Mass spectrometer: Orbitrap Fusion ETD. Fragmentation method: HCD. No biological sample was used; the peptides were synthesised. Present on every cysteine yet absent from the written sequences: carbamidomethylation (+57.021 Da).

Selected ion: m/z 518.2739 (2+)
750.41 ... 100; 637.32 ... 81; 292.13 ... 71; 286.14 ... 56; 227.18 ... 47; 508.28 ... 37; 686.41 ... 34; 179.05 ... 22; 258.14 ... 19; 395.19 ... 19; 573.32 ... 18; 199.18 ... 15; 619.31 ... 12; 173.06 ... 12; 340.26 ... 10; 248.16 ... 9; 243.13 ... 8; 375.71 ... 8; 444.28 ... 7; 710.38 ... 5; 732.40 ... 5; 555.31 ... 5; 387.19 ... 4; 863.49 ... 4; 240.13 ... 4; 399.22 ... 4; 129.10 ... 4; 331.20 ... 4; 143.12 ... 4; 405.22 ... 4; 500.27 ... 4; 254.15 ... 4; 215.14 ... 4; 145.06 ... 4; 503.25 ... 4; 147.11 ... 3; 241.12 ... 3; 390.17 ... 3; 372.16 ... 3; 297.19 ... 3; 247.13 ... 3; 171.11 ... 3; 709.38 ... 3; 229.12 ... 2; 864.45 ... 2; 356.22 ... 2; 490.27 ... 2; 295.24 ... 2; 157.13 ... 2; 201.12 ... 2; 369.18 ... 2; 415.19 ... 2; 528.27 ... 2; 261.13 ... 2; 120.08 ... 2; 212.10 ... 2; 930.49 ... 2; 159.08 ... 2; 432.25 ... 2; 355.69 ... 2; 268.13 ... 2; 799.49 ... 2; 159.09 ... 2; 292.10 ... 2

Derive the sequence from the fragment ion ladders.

The precursor, m/z 518.2739 with charge state 2+, has neutral mass 1034.533 Da.

Reading from the C-terminal end, the y series starts at water plus a proton (19.018):
y1 147.11: +128.09 = K
y2 248.16: +101.05 = T
y3 395.19: +147.03 = M(+15.99)
y4 508.28: +113.09 = L/I
y5 637.32: +129.04 = E
y6 750.41: +113.09 = L/I
y7 863.49: +113.08 = L/I
Last y -> MH+ (whole peptide): 172.05 = a gap that could be D + G

b ladder from the N-terminus, baseline proton = 1.007:
b2 173.06: +172.05 = a gap that could be D + G
b3 286.14: +113.08 = L/I
b4 399.22: +113.08 = L/I
b5 528.27: +129.05 = E

What the steps support is {172.05}LLELM[Oxidation]TK; they leave the rest open. Each L may be isoleucine.

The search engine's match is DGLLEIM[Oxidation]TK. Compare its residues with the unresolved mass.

172.05 Da is DG, whose residues add up to 172.048.
The whole peptide comes to 1034.532 Da, against 1034.533 measured.

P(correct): 0.99
Fragment assignments: 147.11 = y1, 248.16 = y2, 395.19 = y3, 508.28 = y4, 637.32 = y5, 750.41 = y6, 375.71 = y6²⁺, 863.49 = y7, 432.25 = y7²⁺, 173.06 = b2, 286.14 = b3, 399.22 = b4, 528.27 = b5, 129.10 = y1-H2O, 331.20 = y3-CH4SO, 444.28 = y4-CH4SO, 490.27 = y4-H2O, 573.32 = y5-CH4SO, 619.31 = y5-H2O, 686.41 = y6-CH4SO, 732.40 = y6-H2O, 799.49 = y7-CH4SO, 268.13 = b3-H2O, 145.06 = a2, 258.14 = a3, 500.27 = a5, 143.12 = int GL-CO, 171.11 = int GL, 199.18 = int LL-CO, 215.14 = int LE-CO, 227.18 = int LL, 243.13 = int LE, 261.13 = int IM[Oxidation], 356.22 = int LLE, 372.16 = int EIM[Oxidation]-H2O, 390.17 = int EIM[Oxidation], 503.25 = int LEIM[Oxidation]